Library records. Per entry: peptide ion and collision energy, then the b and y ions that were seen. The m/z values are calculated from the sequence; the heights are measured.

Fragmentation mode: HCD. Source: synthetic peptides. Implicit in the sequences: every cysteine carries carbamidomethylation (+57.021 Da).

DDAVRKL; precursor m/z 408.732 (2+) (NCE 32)
132.10 10 <y1>; 231.06 65 <b2>; 258.19 4 <y4++>; 260.20 7 <y2>; 293.71 53 <y5++>;
302.10 20 <b3>; 343.19 5 <b6++>; 351.22 37 <y6++>; 416.30 38 <y3>; 515.37 69 <y4>;
586.40 100 <y5>; 685.36 11 <b6>; 701.43 16 <y6>

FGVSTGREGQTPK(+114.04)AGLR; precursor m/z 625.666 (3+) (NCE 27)
205.10 17 <b2>; 304.17 6 <b3>; 345.22 1 <y3>; 378.23 19 <y6++>; 391.20 2 <b4>;
416.26 3 <y4>; 428.75 4 <y7++>; 510.25 1 <b10++>; 560.77 2 <b11++>; 658.40 1 <y5>;
692.38 13 <y12++>; 730.37 1 <b13++>; 742.90 22 <y13++>; 755.45 19 <y6>; 786.42 100 <y14++>;
835.95 20 <y15++>; 856.50 4 <y7>; 864.46 39 <y16++>; 1019.49 3 <b10>; 1120.54 5 <b11>

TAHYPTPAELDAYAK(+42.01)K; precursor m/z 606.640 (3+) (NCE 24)
147.11 8 <y1>; 310.15 2 <b3>; 317.22 13 <y2>; 384.69 13 <b7++>; 388.26 22 <y3>;
420.21 23 <b8++>; 425.74 17 <y7++>; 473.21 13 <b4>; 484.73 72 <b9++>; 541.27 25 <b10++>;
551.32 48 <y4>; 570.27 2 <b5>; 574.30 28 <y10++>; 598.78 23 <b11++>; 622.36 41 <y5>;
634.30 15 <b12++>; 671.31 41 <b6>; 737.38 100 <y6>; 754.89 2 <y13++>; 839.40 22 <b8>;
850.47 37 <y7>; 968.45 57 <b9>; 979.51 21 <y8>; 1050.55 5 <y9>; 1081.53 2 <b10>;
1147.60 2 <y10>; 1196.56 2 <b11>; 1267.60 2 <b12>

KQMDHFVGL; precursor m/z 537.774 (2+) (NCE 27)
132.10 15 <y1>; 189.12 25 <y2>; 257.16 3 <b2>; 288.19 14 <y3>; 320.65 26 <b5++>;
388.20 6 <b3>; 394.18 100 <b6++>; 443.72 76 <b7++>; 472.23 31 <b8++>; 503.23 6 <b4>;
572.32 8 <y5>; 640.29 65 <b5>; 787.36 43 <b6>; 818.39 13 <y7>; 886.42 20 <b7>;
943.45 4 <b8>; 946.45 12 <y8>

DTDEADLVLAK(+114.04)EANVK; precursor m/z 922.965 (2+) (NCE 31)
147.11 6 <y1>; 217.08 10 <b2>; 246.18 5 <y2>; 332.11 16 <b3>; 360.22 10 <y3>;
431.26 17 <y4>; 461.15 22 <b4>; 532.19 16 <b5>; 560.30 22 <y5>; 647.22 30 <b6>;
760.30 31 <b7>; 802.44 32 <y6>; 859.37 17 <b8>; 873.48 59 <y7>; 972.45 7 <b9>;
986.56 100 <y8>; 1043.49 2 <b10>; 1085.63 58 <y9>; 1198.72 17 <y10>; 1313.74 26 <y11>;
1384.78 14 <y12>

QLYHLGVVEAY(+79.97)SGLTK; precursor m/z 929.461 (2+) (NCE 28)
147.11 14 <y1>; 242.15 14 <b2>; 248.16 31 <y2>; 361.24 5 <y3>; 405.21 11 <b3>;
418.27 12 <y4>; 505.30 18 <y5>; 542.27 16 <b4>; 655.36 26 <b5>; 712.38 4 <b6>;
727.36 32 <y13++>; 748.33 10 <y6>; 749.34 3 <b13++>; 808.89 18 <y14++>; 811.45 10 <b7>;
819.36 19 <y7>; 910.51 5 <b8>; 948.41 15 <y8>; 1047.48 43 <y9>; 1110.59 4 <b10>;
1146.54 11 <y10>; 1203.57 100 <y11>; 1316.65 36 <y12>; 1453.71 15 <y13>

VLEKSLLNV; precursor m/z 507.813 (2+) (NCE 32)
118.09 50 <y1>; 213.16 88 <b2>; 232.13 80 <y2>; 342.20 17 <b3>; 345.21 6 <y3>;
392.25 2 <b7++>; 449.27 3 <b8++>; 470.30 22 <b4>; 545.33 3 <y5>; 557.33 41 <b5>;
670.41 56 <b6>; 673.42 26 <y6>; 783.50 70 <b7>; 802.47 100 <y7>; 897.54 20 <b8>;
915.55 35 <y8>

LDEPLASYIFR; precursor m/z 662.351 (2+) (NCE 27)
175.12 4 <y1>; 229.12 58 <b2>; 322.19 12 <y2>; 358.16 26 <b3>; 435.27 9 <y3>;
455.21 6 <b4>; 483.77 95 <y8++>; 548.30 6 <y9++>; 568.30 4 <b5>; 598.33 17 <y4>;
639.33 5 <b6>; 685.37 49 <y5>; 726.37 2 <b7>; 756.40 52 <y6>; 869.49 22 <y7>;
966.54 100 <y8>; 1095.58 11 <y9>; 1210.61 11 <y10>

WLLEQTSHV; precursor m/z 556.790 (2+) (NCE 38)
118.09 1 <y1>; 255.15 100 <y2>; 300.17 17 <b2>; 342.18 21 <y3>; 443.22 15 <y4>;
571.28 7 <y5>; 700.33 14 <y6>; 813.41 22 <y7>; 926.49 9 <y8>

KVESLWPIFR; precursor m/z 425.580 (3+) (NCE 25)
175.12 3 <y1>; 266.67 43 <y4++>; 322.19 11 <y2>; 357.21 3 <b3>; 359.71 2 <y5++>;
372.21 3 <b6++>; 435.27 14 <y3>; 444.25 3 <b4>; 532.32 100 <y4>; 557.33 41 <b5>;
718.40 2 <y5>; 743.41 9 <b6>